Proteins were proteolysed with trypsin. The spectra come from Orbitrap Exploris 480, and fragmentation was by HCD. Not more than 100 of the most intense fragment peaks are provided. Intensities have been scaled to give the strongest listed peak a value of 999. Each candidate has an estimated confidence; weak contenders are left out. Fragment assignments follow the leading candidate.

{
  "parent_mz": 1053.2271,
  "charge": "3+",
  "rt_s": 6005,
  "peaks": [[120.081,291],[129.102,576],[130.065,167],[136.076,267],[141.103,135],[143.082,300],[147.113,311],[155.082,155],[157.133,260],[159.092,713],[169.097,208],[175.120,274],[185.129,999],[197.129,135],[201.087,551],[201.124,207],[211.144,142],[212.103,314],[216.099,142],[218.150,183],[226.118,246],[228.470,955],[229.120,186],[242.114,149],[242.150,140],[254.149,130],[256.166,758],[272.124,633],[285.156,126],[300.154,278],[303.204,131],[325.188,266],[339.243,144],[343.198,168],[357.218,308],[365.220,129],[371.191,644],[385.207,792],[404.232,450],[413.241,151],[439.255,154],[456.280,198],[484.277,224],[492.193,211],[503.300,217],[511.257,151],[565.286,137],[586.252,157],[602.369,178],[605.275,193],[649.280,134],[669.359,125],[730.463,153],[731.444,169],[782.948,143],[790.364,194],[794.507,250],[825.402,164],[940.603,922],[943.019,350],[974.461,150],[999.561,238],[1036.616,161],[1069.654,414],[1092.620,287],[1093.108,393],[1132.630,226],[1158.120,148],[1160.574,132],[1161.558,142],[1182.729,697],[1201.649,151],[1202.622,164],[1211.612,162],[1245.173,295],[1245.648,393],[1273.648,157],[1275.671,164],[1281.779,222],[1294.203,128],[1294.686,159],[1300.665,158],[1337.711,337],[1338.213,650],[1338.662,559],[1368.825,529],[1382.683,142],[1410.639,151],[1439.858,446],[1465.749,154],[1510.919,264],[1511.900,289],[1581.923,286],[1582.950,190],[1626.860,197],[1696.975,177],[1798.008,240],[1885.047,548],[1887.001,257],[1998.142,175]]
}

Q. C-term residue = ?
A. It is lysine (K).

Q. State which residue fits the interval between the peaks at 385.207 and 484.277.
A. The observed gap, 99.070, agrees with the residue mass of valine (V), 99.068.

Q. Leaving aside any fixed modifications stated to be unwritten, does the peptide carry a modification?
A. Negative.

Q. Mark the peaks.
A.
y1-H2O: 129.102
int. AA: 143.082
y1: 147.113
a2: 157.133
imm. W: 159.092
b2: 185.129
int. AE: 201.087
y2-NH3: 201.124
int. PL: 211.144
int. QS: 216.099
y2: 218.150
int. EV: 229.120
b3: 256.166
int. AAE: 272.124
int. VGQ: 285.156
int. AEV: 300.154
int. PLK: 339.243
y6-NH3++: 357.218
int. AAEV: 371.191
b4: 385.207
y3: 404.232
int. VLEP: 439.255
a5: 456.280
b5: 484.277
int. SSMW: 492.193
y4: 503.300
y5: 602.369
b7: 669.359
y6: 730.463
y15-NH3++: 782.948
b9-H2O: 825.402
y8: 940.603
y18++: 943.019
b10: 974.461
y19++: 999.561
y9: 1069.654
y20++: 1092.620
y21++: 1158.120
y10: 1182.729
y22++: 1201.649
y23++: 1245.173
b12: 1273.648
y11: 1281.779
y24-NH3++: 1300.665
y25++: 1337.711
y25++ isotope: 1338.213
y12: 1368.825
y13: 1439.858
y14: 1510.919
y15: 1581.923
y16: 1696.975
y17: 1798.008
y18: 1885.047
y19: 1998.142

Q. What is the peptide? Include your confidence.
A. IAAEVGQSSMWISTDAAASVLEPLKVVWAK, 0.99